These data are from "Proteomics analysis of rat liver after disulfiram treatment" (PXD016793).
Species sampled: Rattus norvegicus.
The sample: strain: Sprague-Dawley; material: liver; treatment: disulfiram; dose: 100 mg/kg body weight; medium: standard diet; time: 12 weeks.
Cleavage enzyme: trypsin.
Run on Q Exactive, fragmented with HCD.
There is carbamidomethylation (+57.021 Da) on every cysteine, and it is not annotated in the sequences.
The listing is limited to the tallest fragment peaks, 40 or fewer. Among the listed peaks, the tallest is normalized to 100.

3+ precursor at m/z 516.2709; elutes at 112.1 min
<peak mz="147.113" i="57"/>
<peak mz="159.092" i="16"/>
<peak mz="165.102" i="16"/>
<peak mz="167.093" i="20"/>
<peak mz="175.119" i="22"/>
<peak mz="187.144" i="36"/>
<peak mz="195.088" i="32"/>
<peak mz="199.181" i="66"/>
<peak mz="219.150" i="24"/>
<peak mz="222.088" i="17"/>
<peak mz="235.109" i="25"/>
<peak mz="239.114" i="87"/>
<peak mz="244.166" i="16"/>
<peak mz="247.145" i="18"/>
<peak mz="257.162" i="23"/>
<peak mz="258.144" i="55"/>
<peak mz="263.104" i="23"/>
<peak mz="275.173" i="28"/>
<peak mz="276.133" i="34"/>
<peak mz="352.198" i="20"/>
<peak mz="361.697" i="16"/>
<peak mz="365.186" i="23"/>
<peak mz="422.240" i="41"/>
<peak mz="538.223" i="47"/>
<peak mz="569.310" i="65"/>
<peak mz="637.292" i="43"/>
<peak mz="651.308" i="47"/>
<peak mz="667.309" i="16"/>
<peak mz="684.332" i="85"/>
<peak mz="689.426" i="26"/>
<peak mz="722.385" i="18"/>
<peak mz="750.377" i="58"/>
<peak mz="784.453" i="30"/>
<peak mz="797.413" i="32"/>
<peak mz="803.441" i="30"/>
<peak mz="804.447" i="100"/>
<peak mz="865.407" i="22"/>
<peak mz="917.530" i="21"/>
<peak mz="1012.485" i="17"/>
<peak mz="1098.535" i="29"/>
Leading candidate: LPTHSDVLDFFQK (prob. 99%)
PTMs: none
Elemental formula: C72H107N17O21
Theoretical neutral mass: 1545.7827 Da
Explained intensity: 46%
Backbone bonds with an ion: 8 of 12
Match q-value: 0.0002
Protein's organism: Rattus norvegicus
Precursor neutral mass: 1545.791 Da
Residues the ladder does not order: L1-H4, S5-D6
Peak annotations:
| m/z | ion |
|---|---|
| 147.113 | y1 |
| 257.162 | y2-18 |
| 258.144 | y2-17 |
| 275.173 | y2 |
| 422.240 | y3 |
| 538.223 | internal PTHSD |
| 569.310 | y4 |
| 637.292 | internal PTHSDV |
| 651.308 | b6 |
| 667.309 | y5-17 |
| 684.332 | y5 |
| 722.385 | a7 |
| 750.377 | b7 |
| 797.413 | y6 |
| 1098.535 | y9 |